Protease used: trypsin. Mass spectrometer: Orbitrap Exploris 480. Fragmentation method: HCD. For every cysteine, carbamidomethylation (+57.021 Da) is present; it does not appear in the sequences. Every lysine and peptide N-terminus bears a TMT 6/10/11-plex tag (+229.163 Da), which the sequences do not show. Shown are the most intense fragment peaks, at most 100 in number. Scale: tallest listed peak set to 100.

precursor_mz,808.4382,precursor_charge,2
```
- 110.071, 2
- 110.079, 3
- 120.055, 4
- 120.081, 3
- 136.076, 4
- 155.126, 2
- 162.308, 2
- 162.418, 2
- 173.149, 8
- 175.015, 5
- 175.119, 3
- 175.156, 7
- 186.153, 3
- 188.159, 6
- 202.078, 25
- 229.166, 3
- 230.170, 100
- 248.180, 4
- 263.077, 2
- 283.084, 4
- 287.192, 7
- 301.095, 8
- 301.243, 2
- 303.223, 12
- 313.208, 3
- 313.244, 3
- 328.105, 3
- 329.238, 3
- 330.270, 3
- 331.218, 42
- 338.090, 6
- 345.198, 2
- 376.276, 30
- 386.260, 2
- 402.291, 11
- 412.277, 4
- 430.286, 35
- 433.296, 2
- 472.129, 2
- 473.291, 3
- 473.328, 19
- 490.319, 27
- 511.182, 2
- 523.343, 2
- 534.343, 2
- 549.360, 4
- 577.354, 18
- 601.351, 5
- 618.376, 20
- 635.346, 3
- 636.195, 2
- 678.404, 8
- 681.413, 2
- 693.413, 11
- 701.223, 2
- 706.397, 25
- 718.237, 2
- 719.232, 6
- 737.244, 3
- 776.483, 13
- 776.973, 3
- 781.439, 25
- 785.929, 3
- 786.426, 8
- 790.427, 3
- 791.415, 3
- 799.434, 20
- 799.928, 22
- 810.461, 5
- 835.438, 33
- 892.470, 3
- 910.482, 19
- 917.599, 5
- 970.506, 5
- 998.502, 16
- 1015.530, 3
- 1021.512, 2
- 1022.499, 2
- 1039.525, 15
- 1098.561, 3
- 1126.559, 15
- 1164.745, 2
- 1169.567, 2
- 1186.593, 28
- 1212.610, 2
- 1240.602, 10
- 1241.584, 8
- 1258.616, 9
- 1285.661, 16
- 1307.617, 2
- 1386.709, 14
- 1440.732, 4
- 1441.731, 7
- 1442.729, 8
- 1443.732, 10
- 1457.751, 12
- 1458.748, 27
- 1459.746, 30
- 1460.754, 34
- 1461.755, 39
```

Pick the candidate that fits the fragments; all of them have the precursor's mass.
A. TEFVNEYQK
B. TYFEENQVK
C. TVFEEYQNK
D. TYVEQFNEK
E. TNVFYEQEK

C - TVFEEYQNK.

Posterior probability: 0.99
Fragment assignments:
376.276	y1
490.319	y2
618.376	y3
781.439	y4
910.482	y5
1039.525	y6
1186.593	y7
1285.661	y8
331.218	b1
430.286	b2
577.354	b3
706.397	b4
835.438	b5
998.502	b6
1126.559	b7
1240.602	b8
473.291	y2-17
601.351	y3-17
892.470	y5-18
1021.512	y6-18
1022.499	y6-17
1169.567	y7-17
412.277	b2-18
303.223	a1
402.291	a2
549.360	a3
678.404	a4
970.506	a6
1098.561	a7
1212.610	a8
799.434	prec-18^2+
799.928	prec-17^2+
120.081	Imm-F
136.076	Imm-Y
230.170	whole tag